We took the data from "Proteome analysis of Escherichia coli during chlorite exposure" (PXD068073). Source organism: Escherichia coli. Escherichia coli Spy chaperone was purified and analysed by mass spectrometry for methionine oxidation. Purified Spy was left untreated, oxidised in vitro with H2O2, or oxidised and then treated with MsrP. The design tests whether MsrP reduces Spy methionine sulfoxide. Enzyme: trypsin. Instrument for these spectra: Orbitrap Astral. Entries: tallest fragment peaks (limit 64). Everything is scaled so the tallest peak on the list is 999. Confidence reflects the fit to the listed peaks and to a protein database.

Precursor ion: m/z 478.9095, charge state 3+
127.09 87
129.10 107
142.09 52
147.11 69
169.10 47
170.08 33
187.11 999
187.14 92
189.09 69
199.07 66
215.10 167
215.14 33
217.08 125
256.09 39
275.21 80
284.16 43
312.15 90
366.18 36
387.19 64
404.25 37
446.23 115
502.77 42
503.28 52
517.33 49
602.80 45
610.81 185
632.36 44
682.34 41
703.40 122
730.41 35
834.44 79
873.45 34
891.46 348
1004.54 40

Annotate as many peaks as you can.
  129.10 y1-H2O
  147.11 y1
  187.11 a2
  187.14 int TL-CO
  189.09 int DT-CO
  199.07 int DT-H2O
  215.10 b2
  215.14 int TL
  217.08 int DT
  275.21 y2
  387.19 int DTLG
  404.25 y3
  446.23 y8^2
  502.77 y9^2
  503.28 y9^2 isotope
  517.33 y4
  610.81 y11^2
  632.36 y5
  703.40 y6
  834.44 y7
  873.45 y8-H2O
  891.46 y8
  1004.54 y9

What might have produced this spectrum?
DVDTLGMADIEKK (99%)